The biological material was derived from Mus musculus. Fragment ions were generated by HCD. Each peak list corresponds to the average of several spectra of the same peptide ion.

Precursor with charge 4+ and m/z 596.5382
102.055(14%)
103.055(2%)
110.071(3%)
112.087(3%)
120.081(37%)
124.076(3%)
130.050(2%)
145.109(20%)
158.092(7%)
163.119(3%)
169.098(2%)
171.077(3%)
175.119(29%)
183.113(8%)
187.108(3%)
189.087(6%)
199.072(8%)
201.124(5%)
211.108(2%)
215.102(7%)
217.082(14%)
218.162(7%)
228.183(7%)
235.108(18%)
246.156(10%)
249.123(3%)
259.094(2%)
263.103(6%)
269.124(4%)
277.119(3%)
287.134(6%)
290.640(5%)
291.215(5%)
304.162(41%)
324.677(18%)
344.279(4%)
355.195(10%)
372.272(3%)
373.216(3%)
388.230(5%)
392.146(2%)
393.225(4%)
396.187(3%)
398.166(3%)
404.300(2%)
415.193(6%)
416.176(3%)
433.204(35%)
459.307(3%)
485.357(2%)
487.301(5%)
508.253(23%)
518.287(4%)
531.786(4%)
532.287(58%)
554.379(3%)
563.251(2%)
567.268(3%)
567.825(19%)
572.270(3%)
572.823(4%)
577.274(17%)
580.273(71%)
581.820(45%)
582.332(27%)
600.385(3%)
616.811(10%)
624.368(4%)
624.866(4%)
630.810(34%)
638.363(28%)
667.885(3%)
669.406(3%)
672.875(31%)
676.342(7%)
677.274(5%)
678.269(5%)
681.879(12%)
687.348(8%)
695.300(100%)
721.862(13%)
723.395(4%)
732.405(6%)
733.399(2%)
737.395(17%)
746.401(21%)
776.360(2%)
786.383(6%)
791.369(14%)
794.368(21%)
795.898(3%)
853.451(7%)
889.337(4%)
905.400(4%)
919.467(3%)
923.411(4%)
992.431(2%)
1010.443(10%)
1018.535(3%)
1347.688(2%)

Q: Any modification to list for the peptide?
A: Yes, the peptide has an iTRAQ 4-plex tag on the N-terminus, phosphorylation on S4 and an iTRAQ 4-plex tag on K7.

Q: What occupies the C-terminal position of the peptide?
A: Residue: arginine (R).

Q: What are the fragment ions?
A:
102.055: imm E
112.087: imm R-NH3
120.081: imm F
145.109: whole tag
158.092: y1-NH3
175.119: y1
183.113: internal LS-H2O
187.108: internal VD-CO
189.087: internal SE-CO
199.072: internal SE-H2O
201.124: internal LS
215.102: internal VD
217.082: internal SE
218.162: a1
235.108: internal FD-CO
246.156: b1
249.123: internal FE-CO
259.094: internal EE
263.103: internal FD
277.119: internal FE
287.134: y2-NH3
290.640: y4(2+)
304.162: y2
344.279: internal K(itraq4)V-CO
372.272: internal K(itraq4)V
388.230: internal DK(itraq4)
392.146: internal DFE
393.225: b2
415.193: y3-H2O
416.176: y3-NH3
433.204: y3
485.357: internal K(itraq4)VL
487.301: internal VDK(itraq4)
508.253: b3
532.287: b7-H3PO4(2+)
563.251: y4-NH3
572.270: b7-H2O(2+)
577.274: b4-H3PO4
580.273: y4
581.820: b8-H3PO4(2+)
600.385: internal DK(itraq4)VL
630.810: b8(2+)
638.363: b9-H3PO4(2+)
676.342: b5-H3PO4
678.269: y5-NH3
681.879: b10-H3PO4(2+)
687.348: b9(2+)
695.300: y5
721.862: b10-H2O(2+)
746.401: b11-H3PO4(2+)
776.360: y6-H2O
786.383: b11-H2O(2+)
791.369: b6-H3PO4
794.368: y6
853.451: b13-H3PO4(2+)
905.400: y7-H2O
923.411: y7
992.431: y8-H2O
1010.443: y8

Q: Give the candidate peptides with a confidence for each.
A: (itraq4)-TFDS(ph)VDK(itraq4)VLSEVDFEER
Confidence: near certain, 99%

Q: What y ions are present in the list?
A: y1, y2, y3, y4, y5, y6, y7 and y8.